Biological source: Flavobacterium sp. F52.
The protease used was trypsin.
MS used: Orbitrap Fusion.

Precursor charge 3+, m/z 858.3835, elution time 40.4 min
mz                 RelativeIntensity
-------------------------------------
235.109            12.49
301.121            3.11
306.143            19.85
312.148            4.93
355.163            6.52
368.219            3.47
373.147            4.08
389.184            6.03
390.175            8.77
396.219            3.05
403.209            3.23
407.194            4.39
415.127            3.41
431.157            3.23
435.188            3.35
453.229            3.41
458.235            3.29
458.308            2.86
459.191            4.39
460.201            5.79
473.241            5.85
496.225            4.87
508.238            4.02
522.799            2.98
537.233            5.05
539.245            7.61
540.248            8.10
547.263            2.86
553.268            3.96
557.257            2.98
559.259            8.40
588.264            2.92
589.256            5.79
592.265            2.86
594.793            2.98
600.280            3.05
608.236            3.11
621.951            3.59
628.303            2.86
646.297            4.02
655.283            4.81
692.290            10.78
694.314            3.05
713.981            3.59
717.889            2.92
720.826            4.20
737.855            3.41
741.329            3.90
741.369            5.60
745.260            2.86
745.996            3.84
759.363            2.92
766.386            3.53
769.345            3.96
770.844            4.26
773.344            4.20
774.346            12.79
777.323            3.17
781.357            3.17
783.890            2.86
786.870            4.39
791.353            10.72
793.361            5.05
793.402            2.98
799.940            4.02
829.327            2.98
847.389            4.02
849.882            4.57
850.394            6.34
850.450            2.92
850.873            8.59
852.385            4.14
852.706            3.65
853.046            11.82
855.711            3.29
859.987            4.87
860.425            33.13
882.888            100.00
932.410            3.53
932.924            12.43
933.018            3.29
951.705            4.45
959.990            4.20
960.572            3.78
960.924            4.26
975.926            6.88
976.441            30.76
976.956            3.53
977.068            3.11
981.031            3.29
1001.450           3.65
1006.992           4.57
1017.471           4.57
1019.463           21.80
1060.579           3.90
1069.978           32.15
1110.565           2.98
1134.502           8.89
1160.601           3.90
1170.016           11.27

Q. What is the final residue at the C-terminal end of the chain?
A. Arginine, i.e. R.

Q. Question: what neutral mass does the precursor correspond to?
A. The neutral mass is 2572.129 Da, from (m/z − 1.00728) × 3.

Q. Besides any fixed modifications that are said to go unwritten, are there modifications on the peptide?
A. The answer is no.

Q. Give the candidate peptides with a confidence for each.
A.
1) YAAETSSVPEFVDWQAHDFSMR (0.99)

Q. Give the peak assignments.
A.
235.109	b2
306.143	b3
435.188	b4
473.241	internal VPEF
496.225	y8^2+
540.248	y4
588.264	internal PEFVD
589.256	y9^2+
655.283	y5
692.290	b7-H2O
774.346	y6-H2O
791.353	b8-H2O
852.385	precursor-H2O^3+
852.706	precursor-NH3^3+
882.888	y14^2+
932.410	y15^2+
975.926	y16^2+
1017.471	b10-H2O
1019.463	y17^2+
1069.978	y18^2+
1134.502	b20^2+
1170.016	y20^2+

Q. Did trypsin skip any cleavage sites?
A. Zero.

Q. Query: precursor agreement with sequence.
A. The mass error is -1.6 ppm, as the calculated m/z is 858.3849.